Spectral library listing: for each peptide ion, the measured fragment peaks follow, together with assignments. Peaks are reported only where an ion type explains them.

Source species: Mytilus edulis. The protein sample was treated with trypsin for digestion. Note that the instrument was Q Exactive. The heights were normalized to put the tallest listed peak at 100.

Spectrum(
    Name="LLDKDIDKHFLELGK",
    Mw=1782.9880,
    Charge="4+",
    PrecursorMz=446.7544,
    mzs=[129.10, 130.09, 147.11, 199.18, 204.13, 317.22, 422.24, 519.95, 559.34, 600.34, 657.85, 706.41, 721.90, 779.42, 843.47],
    intensities=[100, 20, 27, 31, 49, 31, 38, 9, 33, 11, 32, 34, 10, 10, 32],
    assignment=["y1-H2O", "y1-NH3", "y1", "a2", "y2", "y3", "y7^2+", "y13^3+", "y5", "y10^2+", "y11^2+", "y6", "y12^2+", "y13^2+", "y7"]
)
P(correct): 0.99